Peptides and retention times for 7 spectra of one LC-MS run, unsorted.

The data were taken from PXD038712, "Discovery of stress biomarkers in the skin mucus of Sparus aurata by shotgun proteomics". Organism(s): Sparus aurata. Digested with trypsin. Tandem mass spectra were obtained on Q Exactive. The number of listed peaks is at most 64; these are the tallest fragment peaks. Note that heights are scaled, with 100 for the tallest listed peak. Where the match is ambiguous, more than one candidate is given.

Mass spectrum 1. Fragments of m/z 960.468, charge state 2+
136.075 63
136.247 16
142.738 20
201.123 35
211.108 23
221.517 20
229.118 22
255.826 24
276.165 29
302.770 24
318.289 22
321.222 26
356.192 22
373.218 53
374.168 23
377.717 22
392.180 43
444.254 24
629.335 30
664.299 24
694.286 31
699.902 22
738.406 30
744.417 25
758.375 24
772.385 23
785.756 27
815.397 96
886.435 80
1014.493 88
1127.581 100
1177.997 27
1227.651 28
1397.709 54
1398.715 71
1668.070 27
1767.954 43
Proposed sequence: EVYMGNVLQAGEGQAPTR
Estimated probability: 0.99
Fragment ions:
276.17  y2
373.22  y3
444.25  y4
629.34  y6
758.38  y7
815.40  y8
886.44  y9
1014.49  y10
1127.58  y11
1397.71  y14
229.12  b2
392.18  b3
694.29  b6
356.19  y3-NH3
211.11  b2-H2O
374.17  b3-H2O
201.12  a2
136.08  immonium Y
1398.72  y14 isotope
RT (min): 79.2

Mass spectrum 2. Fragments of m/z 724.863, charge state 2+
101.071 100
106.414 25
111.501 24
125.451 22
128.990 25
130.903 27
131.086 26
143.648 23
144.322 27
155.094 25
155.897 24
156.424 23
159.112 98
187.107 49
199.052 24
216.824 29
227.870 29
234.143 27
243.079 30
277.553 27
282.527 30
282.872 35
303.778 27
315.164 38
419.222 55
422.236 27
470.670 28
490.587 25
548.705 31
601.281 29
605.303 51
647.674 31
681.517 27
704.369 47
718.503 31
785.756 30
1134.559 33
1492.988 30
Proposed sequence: SVQMEGLVWGQSK
Estimated probability: 0.99
Fragment ions:
234.14  y2
419.22  y4
605.30  y5
704.37  y6
1134.56  y10
187.11  b2
315.16  b3
159.11  a2
101.07  immonium Q
RT (min): 86.4

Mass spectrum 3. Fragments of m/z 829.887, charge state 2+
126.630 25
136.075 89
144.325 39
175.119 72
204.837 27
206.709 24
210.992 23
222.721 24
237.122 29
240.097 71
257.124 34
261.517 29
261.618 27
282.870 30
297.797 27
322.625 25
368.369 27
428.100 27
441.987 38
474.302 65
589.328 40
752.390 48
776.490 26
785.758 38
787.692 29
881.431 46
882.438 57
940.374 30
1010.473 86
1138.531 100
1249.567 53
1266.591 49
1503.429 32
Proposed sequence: YTQQQEEYDSVLR
Estimated probability: 0.99
Fragment ions:
175.12  y1
474.30  y4
589.33  y5
752.39  y6
881.43  y7
1010.47  y8
1138.53  y9
1266.59  y10
1249.57  y10-NH3
237.12  a2
257.12  int QQ
136.08  immonium Y
RT (min): 55.2

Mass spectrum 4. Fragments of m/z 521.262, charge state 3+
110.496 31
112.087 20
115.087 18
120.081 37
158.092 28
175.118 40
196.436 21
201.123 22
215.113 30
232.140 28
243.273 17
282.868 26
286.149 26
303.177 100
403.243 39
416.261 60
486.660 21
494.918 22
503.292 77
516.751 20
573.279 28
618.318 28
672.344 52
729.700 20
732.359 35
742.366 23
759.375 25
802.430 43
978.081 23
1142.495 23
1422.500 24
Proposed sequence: VFRPGDSANDSLAGR
Estimated probability: 0.99
Fragment ions:
175.12  y1
232.14  y2
303.18  y3
416.26  y4
503.29  y5
618.32  y6
732.36  y7
403.24  b3
672.34  b6
759.38  b7
158.09  y1-NH3
215.11  y2-NH3
286.15  y3-NH3
1142.50  y12-NH3
201.12  int SL
112.09  immonium R-NH3
120.08  immonium F
RT (min): 34.5

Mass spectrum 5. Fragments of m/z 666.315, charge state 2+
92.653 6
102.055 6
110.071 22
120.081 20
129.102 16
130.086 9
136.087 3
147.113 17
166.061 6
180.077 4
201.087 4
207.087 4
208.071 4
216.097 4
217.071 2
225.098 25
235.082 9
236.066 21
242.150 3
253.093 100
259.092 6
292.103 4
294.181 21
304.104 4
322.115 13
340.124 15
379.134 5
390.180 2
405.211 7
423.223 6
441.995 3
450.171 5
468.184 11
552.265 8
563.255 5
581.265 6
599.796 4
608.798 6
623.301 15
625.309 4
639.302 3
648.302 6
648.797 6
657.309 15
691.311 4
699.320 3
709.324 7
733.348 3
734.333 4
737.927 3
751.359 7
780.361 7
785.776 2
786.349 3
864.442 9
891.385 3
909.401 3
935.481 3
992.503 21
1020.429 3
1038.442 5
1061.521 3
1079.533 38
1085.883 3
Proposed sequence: DHSGALQAEEFK
Estimated probability: 0.99
Fragment ions:
147.11  y1
294.18  y2
423.22  y3
552.27  y4
623.30  y5
751.36  y6
864.44  y7
935.48  y8
992.50  y9
1079.53  y10
608.80  y11++
253.09  b2
340.12  b3
468.18  b5
581.27  b6
709.32  b7
780.36  b8
909.40  b9
1038.44  b10
129.10  y1-H2O
130.09  y1-NH3
405.21  y3-H2O
733.35  y6-H2O
734.33  y6-NH3
1061.52  y10-H2O
599.80  y11-H2O++
235.08  b2-H2O
322.12  b3-H2O
379.13  b4-H2O
450.17  b5-H2O
563.26  b6-H2O
691.31  b7-H2O
891.39  b9-H2O
1020.43  b10-H2O
225.10  a2
657.31  precursor-H2O++
201.09  int AE
216.10  int SGA
242.15  int LQ
259.09  int EE
102.06  immonium E
110.07  immonium H
120.08  immonium F
RT (min): 33.6

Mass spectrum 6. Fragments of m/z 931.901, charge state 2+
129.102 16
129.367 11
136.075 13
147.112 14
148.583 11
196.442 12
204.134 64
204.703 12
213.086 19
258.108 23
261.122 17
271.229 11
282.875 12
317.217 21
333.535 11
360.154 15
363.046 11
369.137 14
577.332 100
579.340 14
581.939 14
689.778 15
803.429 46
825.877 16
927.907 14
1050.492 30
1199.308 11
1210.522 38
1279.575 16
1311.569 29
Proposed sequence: SSTEFTC(+57.02)SC(+57.02)PEPYIGK
Estimated probability: 0.99
Fragment ions:
147.11  y1
204.13  y2
317.22  y3
577.33  y5
803.43  y7
1050.49  y9
1210.52  y10
1311.57  y11
129.10  y1-H2O
258.11  b3-H2O
261.12  int PY
136.08  immonium Y
RT (min): 63.6

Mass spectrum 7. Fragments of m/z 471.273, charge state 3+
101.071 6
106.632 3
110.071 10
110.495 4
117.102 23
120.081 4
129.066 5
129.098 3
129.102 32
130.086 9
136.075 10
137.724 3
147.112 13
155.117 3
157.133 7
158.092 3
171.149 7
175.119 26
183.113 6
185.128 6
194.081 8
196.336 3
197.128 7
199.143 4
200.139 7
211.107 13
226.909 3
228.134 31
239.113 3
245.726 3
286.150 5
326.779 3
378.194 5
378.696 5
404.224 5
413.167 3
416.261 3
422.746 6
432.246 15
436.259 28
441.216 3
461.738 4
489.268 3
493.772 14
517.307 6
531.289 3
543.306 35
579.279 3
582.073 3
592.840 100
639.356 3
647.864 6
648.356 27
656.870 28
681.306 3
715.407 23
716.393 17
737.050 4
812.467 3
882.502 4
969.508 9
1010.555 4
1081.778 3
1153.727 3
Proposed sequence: VQVVDRPTTIQR
Estimated probability: 0.99
Fragment ions:
175.12  y1
416.26  y3
517.31  y4
715.41  y6
436.26  y7++
493.77  y8++
543.31  y9++
592.84  y10++
656.87  y11++
228.13  b2
158.09  y1-NH3
286.15  y2-NH3
969.51  y8-NH3
647.86  y11-H2O++
648.36  y11-NH3++
211.11  b2-NH3
200.14  a2
171.15  int VV-CO
199.14  int VV
101.07  immonium Q
RT (min): 26.3